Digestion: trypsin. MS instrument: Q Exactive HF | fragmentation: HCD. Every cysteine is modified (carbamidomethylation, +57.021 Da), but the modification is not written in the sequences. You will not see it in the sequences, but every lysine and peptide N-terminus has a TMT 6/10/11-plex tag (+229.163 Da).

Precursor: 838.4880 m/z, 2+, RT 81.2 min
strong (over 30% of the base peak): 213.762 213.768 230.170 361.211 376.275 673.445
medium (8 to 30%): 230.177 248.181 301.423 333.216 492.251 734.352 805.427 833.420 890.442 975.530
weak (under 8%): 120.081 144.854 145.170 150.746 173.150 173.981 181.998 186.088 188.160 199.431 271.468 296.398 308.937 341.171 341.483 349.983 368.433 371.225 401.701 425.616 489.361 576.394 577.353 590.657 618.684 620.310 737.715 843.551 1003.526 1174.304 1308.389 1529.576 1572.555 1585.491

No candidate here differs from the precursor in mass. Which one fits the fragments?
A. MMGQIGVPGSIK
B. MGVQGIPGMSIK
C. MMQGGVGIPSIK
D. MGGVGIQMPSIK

MMQGGVGIPSIK, option C.

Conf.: near certain, 99%
Fragment matches: 376.28 -> y1+, 489.36 -> y2+, 576.39 -> y3+, 673.45 -> y4+, 843.55 -> y6+, 361.21 -> b1+, 492.25 -> b2+, 620.31 -> b3+, 734.35 -> b5+, 833.42 -> b6+, 890.44 -> b7+, 1003.53 -> b8+, 333.22 -> a1+, 805.43 -> a6+, 975.53 -> a8+, 230.17 -> intact tag